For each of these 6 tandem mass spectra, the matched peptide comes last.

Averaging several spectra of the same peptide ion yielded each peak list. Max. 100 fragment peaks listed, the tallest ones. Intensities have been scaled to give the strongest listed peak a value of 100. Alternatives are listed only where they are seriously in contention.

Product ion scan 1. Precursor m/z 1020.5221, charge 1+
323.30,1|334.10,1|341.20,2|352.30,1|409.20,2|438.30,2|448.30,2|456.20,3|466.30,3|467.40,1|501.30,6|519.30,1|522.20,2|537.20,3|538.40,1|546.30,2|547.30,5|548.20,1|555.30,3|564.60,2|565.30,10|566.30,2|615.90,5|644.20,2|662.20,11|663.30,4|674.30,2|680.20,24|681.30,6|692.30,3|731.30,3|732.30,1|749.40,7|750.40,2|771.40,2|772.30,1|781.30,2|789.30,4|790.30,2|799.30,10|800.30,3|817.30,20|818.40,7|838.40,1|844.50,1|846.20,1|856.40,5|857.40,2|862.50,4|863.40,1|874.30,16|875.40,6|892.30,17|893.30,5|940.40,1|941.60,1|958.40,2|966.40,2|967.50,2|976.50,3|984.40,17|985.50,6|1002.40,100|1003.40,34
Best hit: GTIGHVDHGK [near certain]
Chemical formula: C43H69N15O14 | Theoretical neutral mass: 1019.5148 Da | Stretches of unproven order: G1-V6
Marked peaks:
b6	565.30
b7	680.20
b8	817.30
b9	874.30
b6-H2O	547.30
b7-H2O	662.20
b8-H2O	799.30
b9-H2O	856.40
parent-H2O	1002.40
b6-H2O 13C	548.20
b6 13C	566.30
b7-H2O 13C	663.30
b7 13C	681.30
b8-H2O 13C	800.30
b8 13C	818.40
b9-H2O 13C	857.40
b9 13C	875.40

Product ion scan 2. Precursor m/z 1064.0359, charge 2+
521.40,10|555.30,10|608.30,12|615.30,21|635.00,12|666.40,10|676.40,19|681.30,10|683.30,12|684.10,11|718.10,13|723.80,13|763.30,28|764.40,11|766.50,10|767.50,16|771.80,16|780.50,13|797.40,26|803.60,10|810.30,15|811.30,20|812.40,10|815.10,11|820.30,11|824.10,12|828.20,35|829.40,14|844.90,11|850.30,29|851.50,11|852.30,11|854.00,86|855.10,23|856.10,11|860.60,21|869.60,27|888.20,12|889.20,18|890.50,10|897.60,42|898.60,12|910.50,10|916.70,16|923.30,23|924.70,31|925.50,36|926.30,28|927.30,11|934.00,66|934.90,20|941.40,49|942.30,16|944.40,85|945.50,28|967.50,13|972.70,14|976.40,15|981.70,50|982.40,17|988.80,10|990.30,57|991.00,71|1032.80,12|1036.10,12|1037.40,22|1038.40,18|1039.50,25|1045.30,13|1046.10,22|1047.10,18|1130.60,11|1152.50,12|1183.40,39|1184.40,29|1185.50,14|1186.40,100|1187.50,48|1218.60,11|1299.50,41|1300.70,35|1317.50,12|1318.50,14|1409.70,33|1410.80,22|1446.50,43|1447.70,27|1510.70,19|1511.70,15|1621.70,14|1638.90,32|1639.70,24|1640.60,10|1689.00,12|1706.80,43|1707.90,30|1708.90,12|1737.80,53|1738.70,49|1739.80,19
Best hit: GYLSPYFINKPETGAVELE [near certain]
Chemical formula: C99H147N21O31 | Theoretical neutral mass: 2126.0572 Da | Protein match: Chaperonin GroEL (groEL, P0A6F5) | Protein positions: 198-216 | Stretches of unproven order: G1-L3, P5-Y6, N9-K10, P11-E12, G14-A15, L18-E19
Marked peaks:
y7	718.10
y9	944.40
y11	1186.40
y12	1299.50
y13	1446.50
y13^2+	723.80
y15	1706.80
y15^2+	854.00
y16^2+	897.60
b6	681.30
b7	828.20
b8	941.40
b10	1183.40
b12	1409.70
b13	1510.70
b15	1638.90
b16	1737.80
b17^2+	934.00
b7-H2O	810.30
b8-H2O	923.30
b9-H2O	1037.40
b15-NH3	1621.70
b8 13C	942.30
y9 13C	945.50
b10 13C	1184.40
y11 13C	1187.50
y12 13C	1300.70
b12 13C	1410.80
y13 13C	1447.70
b13 13C	1511.70
y15 13C	1707.90
b16 13C	1738.70

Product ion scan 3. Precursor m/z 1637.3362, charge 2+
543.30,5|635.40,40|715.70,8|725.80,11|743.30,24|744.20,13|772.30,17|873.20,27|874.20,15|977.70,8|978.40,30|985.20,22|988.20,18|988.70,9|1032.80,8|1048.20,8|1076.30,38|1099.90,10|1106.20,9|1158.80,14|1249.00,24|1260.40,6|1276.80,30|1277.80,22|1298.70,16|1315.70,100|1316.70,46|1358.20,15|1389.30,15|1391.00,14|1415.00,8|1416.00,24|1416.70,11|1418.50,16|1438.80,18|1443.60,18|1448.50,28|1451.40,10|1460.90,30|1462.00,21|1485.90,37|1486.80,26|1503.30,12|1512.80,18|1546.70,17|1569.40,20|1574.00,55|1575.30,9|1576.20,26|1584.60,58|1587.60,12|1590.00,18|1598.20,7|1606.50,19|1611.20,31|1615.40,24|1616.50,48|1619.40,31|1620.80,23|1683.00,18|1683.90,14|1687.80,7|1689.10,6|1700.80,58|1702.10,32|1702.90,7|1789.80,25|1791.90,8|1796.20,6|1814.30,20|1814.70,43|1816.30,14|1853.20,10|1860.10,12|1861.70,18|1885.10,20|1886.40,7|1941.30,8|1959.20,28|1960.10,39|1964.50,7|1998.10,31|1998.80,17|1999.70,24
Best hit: HIEYSLPHVAELALGGTAVGTGLNTHPEYAR [near certain]
Chemical formula: C146H225N41O45 | Theoretical neutral mass: 3272.6578 Da | Protein match: Fumarate hydratase class II (fumC, P05042) | Protein positions: 214-244 | Stretches of unproven order: H1-Y4, S5-L6, P7-H8, A10-E11, G20-T25, P27-R31
Marked peaks:
y5	635.40
y6	772.30
y12	1315.70
y13	1415.00
y14	1485.90
y17	1700.80
y19	1885.10
y20	1998.10
y22^2+	1099.90
b4	543.30
b6	743.30
b8	977.70
b11	1276.80
b13	1460.90
b14	1574.00
b16	1687.80
b18	1860.10
b19	1959.20
y12-NH3	1298.70
y17-H2O	1683.00
y18-H2O	1796.20
b19-H2O	1941.30
b6 13C	744.20
b11 13C	1277.80
y12 13C	1316.70
b13 13C	1462.00
y14 13C	1486.80
y17-H2O 13C	1683.90
b19 13C	1960.10

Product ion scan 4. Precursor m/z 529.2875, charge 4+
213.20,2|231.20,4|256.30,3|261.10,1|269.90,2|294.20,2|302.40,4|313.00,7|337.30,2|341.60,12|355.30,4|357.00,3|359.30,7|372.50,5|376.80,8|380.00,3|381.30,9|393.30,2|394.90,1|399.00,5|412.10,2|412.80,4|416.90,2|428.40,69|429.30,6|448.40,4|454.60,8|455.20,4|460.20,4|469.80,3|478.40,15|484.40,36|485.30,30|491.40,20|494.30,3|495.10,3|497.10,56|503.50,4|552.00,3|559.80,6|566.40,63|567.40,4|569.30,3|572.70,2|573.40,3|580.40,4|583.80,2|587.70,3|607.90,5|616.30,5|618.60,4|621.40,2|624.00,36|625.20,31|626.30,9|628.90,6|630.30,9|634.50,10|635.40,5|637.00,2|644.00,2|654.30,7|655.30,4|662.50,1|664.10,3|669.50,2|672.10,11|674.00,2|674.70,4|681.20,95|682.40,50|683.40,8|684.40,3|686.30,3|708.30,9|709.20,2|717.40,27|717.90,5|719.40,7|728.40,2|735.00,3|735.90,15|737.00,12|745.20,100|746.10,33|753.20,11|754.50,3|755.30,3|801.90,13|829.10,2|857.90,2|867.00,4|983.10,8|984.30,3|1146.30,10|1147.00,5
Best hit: IVGLEIGADDYIPKPFNPR [near certain]
Chemical formula: C98H152N24O28 | Theoretical neutral mass: 2113.1208 Da | Protein match: DNA-binding dual transcriptional regulator OmpR (ompR, P0AA16) | Protein positions: 92-110 | Stretches of unproven order: I1-V2, L4-E5, P13-R19
Marked peaks:
y7^2+	428.40
y9^2+	566.40
y10^2+	624.00
y11^2+	681.20
y11^3+	454.60
y12^3+	478.40
y13^2+	745.20
y13^3+	497.10
y14^2+	801.90
y17^3+	634.50
b3	269.90
b7^2+	341.60
b8	753.20
b10	983.10
b11	1146.30
y11-H2O^2+	672.10
y5 or b12^2+	630.30
y12-NH3^2+ or y12-H2O^2+	708.30

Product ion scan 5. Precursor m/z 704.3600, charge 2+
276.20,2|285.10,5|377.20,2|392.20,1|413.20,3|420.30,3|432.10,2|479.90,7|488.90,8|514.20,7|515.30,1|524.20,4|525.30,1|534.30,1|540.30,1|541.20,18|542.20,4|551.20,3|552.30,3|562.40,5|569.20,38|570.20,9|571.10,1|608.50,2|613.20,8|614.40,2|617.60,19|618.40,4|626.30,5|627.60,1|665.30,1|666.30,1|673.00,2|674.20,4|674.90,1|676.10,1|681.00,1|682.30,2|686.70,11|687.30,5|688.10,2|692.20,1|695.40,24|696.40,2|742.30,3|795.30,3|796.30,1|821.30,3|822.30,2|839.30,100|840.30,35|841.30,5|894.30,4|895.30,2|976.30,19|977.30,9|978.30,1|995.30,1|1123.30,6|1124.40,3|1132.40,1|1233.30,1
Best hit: GVQFHPEVTHTR [near certain]
Chemical formula: C62H94N20O18 | Theoretical neutral mass: 1406.7055 Da | Protein match: GMP synthase [glutamine-hydrolyzing] (guaA, P04079) | Protein positions: 177-188 | Stretches of unproven order: G1-V2, T11-R12
Marked peaks:
y3	413.20
y4	514.20
y5	613.20
y6	742.30
y7	839.30
y7^2+	420.30
y8	976.30
y9	1123.30
y9^2+	562.40
y10^2+	626.30
b3	285.10
b4	432.10
b5	569.20
b7	795.30
b8	894.30
b10	1132.40
y7-H2O	821.30
b5-H2O	551.20
a5	541.20
parent-H2O^2+	695.40
y4 13C	515.30
b5 13C	570.20
b7 13C	796.30
y7 13C	840.30
b8 13C	895.30
y8 13C	977.30
y9 13C	1124.40

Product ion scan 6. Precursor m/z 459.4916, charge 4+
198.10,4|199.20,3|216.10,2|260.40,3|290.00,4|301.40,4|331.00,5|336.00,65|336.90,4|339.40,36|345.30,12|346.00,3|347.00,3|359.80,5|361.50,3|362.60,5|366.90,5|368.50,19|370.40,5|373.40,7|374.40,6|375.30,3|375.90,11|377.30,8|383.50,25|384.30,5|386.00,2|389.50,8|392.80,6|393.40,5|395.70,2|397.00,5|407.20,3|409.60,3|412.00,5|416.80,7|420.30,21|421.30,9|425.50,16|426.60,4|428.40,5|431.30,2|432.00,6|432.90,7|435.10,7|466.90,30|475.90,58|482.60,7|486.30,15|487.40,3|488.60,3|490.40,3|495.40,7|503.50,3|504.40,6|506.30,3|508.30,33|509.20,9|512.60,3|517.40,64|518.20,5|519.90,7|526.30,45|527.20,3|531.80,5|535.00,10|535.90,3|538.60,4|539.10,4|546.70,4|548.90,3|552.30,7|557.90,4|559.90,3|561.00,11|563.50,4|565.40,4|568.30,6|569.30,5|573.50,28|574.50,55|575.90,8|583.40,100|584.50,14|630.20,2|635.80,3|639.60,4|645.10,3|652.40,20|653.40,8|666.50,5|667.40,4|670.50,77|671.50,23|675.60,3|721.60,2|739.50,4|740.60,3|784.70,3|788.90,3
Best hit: HYHPQDATTNPSLLLK [near certain]
Chemical formula: C82H127N23O25 | Theoretical neutral mass: 1833.9373 Da | Protein match: Transaldolase A (talA, P0A867) | Protein positions: 25-40 | Stretches of unproven order: H1-A7, L13-K16
Marked peaks:
y4	486.30
y5	573.50
y6	670.50
y6^2+	336.00
b7^2+	425.50
b8^2+	475.90
b9^2+	526.30
b10^2+	583.40
y6-H2O	652.40
b3-H2O	420.30
b8-H2O^2+	466.90
b10^3+ or b6^2+	389.50
y4 13C	487.40
y6-H2O 13C	653.40
y6 13C	671.50

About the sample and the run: Sample organism: Escherichia coli. Dissociation method: CID. Fragment masses are of low resolution, good to about 0.5 m/z.